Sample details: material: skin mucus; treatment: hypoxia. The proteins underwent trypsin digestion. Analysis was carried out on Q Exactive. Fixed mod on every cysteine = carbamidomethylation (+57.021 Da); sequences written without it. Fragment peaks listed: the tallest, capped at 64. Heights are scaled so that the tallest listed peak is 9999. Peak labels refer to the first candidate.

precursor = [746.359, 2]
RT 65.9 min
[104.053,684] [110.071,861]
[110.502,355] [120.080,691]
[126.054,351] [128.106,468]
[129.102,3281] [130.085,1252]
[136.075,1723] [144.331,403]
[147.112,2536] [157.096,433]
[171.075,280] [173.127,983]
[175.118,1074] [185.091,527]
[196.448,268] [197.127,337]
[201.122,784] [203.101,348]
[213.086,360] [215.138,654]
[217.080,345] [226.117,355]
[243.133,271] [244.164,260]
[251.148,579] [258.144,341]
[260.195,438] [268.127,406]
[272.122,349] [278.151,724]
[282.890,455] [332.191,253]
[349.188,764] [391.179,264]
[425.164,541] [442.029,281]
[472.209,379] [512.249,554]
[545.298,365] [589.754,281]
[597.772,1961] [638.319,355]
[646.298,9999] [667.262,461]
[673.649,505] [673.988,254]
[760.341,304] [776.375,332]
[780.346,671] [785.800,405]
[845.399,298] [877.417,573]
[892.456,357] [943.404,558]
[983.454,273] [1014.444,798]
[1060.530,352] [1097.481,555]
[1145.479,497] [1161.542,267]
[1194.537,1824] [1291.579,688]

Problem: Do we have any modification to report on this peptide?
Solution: None.

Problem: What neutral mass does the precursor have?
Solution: 1490.703 Da, i.e. (m/z − 1.00728) × 2.

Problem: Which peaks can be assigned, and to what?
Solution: 646.298 -> y11²⁺, 129.102 -> y1-H2O, 147.112 -> y1, 597.772 -> y10²⁺, 1194.537 -> y10, 136.075 -> imm. Y, 130.085 -> y1-NH3, 173.127 -> a2, 201.122 -> b2, 349.188 -> y3, 278.151 -> y2, 1291.579 -> y11, 104.053 -> imm. M, 1097.481 -> y9, 512.249 -> y4, 425.164 -> PPDD internal, 185.091 -> PD-CO internal, 667.262 -> PPDDNQ internal, 213.086 -> PD internal

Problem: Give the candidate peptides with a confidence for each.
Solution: VTPPDDNQLYAMK (firm, 99%)

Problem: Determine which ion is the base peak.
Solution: The peak at m/z 646.298 is assigned to y11²⁺, which represents the last 11 residues (PPDDNQLYAMK), charge 2+.

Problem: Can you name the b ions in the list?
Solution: b2.

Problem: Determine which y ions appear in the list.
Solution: y1, y2, y3, y4, y9, y10 and y11.